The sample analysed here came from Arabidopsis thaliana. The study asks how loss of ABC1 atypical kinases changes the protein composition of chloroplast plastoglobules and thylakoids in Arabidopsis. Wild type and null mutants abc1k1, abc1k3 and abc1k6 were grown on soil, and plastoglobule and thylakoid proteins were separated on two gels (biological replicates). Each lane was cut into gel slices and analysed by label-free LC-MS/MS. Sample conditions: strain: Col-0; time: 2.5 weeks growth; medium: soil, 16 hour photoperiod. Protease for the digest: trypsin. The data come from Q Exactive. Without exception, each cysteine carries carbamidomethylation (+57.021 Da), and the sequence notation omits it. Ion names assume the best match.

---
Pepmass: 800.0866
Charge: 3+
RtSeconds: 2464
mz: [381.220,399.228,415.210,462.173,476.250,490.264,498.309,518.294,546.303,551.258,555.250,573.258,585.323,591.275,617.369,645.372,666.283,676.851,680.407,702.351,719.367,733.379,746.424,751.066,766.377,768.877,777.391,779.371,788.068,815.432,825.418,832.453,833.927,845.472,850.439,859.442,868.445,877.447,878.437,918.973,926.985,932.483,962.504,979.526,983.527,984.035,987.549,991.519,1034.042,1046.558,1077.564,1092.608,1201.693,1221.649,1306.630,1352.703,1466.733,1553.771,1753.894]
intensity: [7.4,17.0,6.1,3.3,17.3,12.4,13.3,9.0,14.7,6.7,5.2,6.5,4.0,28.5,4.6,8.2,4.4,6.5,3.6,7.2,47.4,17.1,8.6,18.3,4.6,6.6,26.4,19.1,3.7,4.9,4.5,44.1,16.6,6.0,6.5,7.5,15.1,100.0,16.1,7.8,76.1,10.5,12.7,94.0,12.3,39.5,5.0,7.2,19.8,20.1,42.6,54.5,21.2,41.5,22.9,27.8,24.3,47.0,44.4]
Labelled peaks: 399.228 is internal PSTL; 476.250 is y4; 490.264 is y8++; 573.258 is y5-H2O; 585.323 is internal PSTLVS; 591.275 is y5; 617.369 is a6; 645.372 is b6; 676.851 is y11++; 702.351 is y6-NH3; 719.367 is y6; 751.066 is y20+++; 768.877 is y13-NH3++; 777.391 is y13++; 815.432 is y7-NH3; 825.418 is y14-NH3++; 832.453 is y7; 833.927 is y14++; 845.472 is b8; 868.445 is y15-H2O++; 877.447 is y15++; 926.985 is y16++; 962.504 is y8-NH3; 979.526 is y8; 983.527 is y17++; 1034.042 is y18++; 1046.558 is b10; 1077.564 is y19++; 1092.608 is y9; 1221.649 is y10; 1306.630 is b12; 1352.703 is y11; 1466.733 is y12; 1553.771 is y13; 1753.894 is y15
Sequences that fit:
- FPSTLVSLSNMEIFIKDNNTK - secure, 99%
Modifications: none; Calculated mass: 2397.2250 Da; Intensity explained: 79%; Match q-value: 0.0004